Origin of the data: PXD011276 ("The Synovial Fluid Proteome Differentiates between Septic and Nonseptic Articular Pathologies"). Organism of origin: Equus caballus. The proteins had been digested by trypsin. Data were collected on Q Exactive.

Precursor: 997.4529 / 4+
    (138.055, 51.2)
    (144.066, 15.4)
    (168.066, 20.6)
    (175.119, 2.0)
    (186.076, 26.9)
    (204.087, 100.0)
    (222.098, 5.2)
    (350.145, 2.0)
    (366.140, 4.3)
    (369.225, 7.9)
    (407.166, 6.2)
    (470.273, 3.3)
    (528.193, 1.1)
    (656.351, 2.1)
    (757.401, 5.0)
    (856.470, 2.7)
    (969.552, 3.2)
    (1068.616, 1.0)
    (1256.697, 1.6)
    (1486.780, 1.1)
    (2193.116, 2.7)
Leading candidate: unidentified